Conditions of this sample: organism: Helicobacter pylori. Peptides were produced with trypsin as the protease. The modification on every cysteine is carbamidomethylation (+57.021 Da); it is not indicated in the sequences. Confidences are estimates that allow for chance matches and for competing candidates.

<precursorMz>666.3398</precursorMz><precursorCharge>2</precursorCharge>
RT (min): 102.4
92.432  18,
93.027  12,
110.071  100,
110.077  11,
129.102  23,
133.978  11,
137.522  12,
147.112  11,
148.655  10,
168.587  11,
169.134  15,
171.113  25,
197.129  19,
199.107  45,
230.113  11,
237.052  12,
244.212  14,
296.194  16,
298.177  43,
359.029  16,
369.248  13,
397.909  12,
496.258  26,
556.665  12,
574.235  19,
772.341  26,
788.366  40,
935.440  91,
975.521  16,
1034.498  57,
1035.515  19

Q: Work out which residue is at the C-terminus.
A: Arginine (R)

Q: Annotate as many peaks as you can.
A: 110.071: Imm-H, 169.134: internal PV-CO, 171.113: a(2), 197.129: internal PV, 199.107: b(2), 296.194: internal PVV, 298.177: b(3), 496.258: y(4), 788.366: y(6), 935.440: y(7), 1034.498: y(8)

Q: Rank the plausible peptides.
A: TPVVFYESPHR
Confidence: high
Competing matches: none

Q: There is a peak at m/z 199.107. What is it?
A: m/z 199.107 is b(2): the first 2 residues (TP), charge 1+.

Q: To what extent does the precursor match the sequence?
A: From the calculated m/z, 666.3408, an error of -1.5 ppm follows.

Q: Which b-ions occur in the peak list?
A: b2 and b3.

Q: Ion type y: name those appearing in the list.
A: y4, y6, y7 and y8.